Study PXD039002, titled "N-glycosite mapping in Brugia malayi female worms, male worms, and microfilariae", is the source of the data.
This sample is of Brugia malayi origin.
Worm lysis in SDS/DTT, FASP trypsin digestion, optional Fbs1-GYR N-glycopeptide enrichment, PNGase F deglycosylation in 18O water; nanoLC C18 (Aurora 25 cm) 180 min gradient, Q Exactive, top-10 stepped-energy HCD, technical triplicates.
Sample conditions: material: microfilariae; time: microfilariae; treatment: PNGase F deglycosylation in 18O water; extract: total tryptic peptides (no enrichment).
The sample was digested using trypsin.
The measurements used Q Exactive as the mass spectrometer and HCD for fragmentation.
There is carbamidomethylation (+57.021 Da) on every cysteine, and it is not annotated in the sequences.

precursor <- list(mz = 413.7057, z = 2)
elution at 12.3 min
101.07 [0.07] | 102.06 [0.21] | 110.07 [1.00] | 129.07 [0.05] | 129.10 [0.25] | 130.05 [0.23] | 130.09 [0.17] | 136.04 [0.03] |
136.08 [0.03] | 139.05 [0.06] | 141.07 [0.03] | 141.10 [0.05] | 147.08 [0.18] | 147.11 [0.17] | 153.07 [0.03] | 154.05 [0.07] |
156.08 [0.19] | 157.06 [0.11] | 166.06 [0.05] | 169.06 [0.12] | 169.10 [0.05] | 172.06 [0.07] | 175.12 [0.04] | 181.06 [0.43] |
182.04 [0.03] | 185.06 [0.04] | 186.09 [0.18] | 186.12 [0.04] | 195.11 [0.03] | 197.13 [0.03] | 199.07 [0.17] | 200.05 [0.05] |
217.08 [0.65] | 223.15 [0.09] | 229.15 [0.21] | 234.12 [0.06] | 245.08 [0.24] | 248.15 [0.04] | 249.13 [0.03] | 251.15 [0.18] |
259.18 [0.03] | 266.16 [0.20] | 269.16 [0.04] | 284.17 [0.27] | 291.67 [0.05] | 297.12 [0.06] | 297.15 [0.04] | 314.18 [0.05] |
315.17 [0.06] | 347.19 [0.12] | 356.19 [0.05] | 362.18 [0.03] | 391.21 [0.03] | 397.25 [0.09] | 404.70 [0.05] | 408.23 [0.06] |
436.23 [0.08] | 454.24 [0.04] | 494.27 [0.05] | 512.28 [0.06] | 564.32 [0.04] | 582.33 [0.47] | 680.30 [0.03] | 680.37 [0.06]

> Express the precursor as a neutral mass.
From (m/z − 1.00728) × 2 we get 825.397 Da.

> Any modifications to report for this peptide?
No, there is none to report.

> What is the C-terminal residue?
It is lysine (K).

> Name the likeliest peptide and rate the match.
{"DEGQLHK": 0.98}

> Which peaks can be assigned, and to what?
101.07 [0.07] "Imm-Q" | 102.06 [0.21] "Imm-E" | 110.07 [1.00] "Imm-H" | 129.07 [0.05] "?" | 129.10 [0.25] "y1-H2O" | 130.05 [0.23] "?" | 130.09 [0.17] "y1-NH3" | 136.04 [0.03] "?" |
136.08 [0.03] "?" | 139.05 [0.06] "?" | 141.07 [0.03] "?" | 141.10 [0.05] "?" | 147.08 [0.18] "?" | 147.11 [0.17] "y1" | 153.07 [0.03] "?" | 154.05 [0.07] "?" |
156.08 [0.19] "?" | 157.06 [0.11] "?" | 166.06 [0.05] "?" | 169.06 [0.12] "?" | 169.10 [0.05] "?" | 172.06 [0.07] "?" | 175.12 [0.04] "?" | 181.06 [0.43] "?" |
182.04 [0.03] "?" | 185.06 [0.04] "?" | 186.09 [0.18] "int(GQ)" | 186.12 [0.04] "?" | 195.11 [0.03] "?" | 197.13 [0.03] "?" | 199.07 [0.17] "?" | 200.05 [0.05] "?" |
217.08 [0.65] "a2" | 223.15 [0.09] "int(LH-CO)" | 229.15 [0.21] "?" | 234.12 [0.06] "?" | 245.08 [0.24] "b2" | 248.15 [0.04] "?" | 249.13 [0.03] "?" | 251.15 [0.18] "int(LH)" |
259.18 [0.03] "?" | 266.16 [0.20] "y2-H2O" | 269.16 [0.04] "?" | 284.17 [0.27] "y2" | 291.67 [0.05] "y5²⁺" | 297.12 [0.06] "?" | 297.15 [0.04] "?" | 314.18 [0.05] "?" |
315.17 [0.06] "?" | 347.19 [0.12] "y6-H2O²⁺" | 356.19 [0.05] "y6²⁺" | 362.18 [0.03] "?" | 391.21 [0.03] "?" | 397.25 [0.09] "y3" | 404.70 [0.05] "precursor-H2O²⁺" | 408.23 [0.06] "?" |
436.23 [0.08] "int(GQLH)" | 454.24 [0.04] "?" | 494.27 [0.05] "?" | 512.28 [0.06] "?" | 564.32 [0.04] "?" | 582.33 [0.47] "y5" | 680.30 [0.03] "b6" | 680.37 [0.06] "?"

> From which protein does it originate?
Gamma-glutamyl transpeptidase (O97392), residues 25 to 31; number of other genes with the same peptide: 1.